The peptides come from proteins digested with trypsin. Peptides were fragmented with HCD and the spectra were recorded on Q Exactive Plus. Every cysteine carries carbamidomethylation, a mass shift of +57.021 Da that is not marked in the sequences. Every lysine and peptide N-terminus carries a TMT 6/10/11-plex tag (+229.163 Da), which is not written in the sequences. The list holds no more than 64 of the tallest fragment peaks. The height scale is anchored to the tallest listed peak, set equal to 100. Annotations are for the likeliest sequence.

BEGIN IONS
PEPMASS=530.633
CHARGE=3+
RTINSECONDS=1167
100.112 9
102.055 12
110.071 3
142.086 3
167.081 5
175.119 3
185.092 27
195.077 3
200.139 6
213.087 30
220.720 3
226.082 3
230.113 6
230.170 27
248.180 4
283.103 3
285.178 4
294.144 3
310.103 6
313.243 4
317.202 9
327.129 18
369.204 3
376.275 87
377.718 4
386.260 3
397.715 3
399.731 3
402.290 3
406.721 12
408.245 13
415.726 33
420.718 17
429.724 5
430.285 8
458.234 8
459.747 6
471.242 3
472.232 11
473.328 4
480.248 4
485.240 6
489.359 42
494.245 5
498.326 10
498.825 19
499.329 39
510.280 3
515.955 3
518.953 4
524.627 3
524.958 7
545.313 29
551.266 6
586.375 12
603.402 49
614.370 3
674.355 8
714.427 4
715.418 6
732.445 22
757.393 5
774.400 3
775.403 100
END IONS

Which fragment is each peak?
[(102.06, "Imm-E"), (230.17, "intact tag"), (376.28, "y1"), (386.26, "b2"), (489.36, "y2"), (524.63, "prec-H2O+++"), (524.96, "prec-NH3+++"), (586.38, "y3-NH3"), (603.40, "y3"), (714.43, "y4-H2O"), (715.42, "y4-NH3"), (732.45, "y4")]

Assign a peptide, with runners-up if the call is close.
#1 GVSQEQENIK, 99%

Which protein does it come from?
HDOD domain-containing protein (DQK91_14645, A0A6P1ZI06), residues 92 to 101.

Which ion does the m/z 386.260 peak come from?
m/z 386.260 is identified as b2, representing the first 2 residues (GV), charge 1+.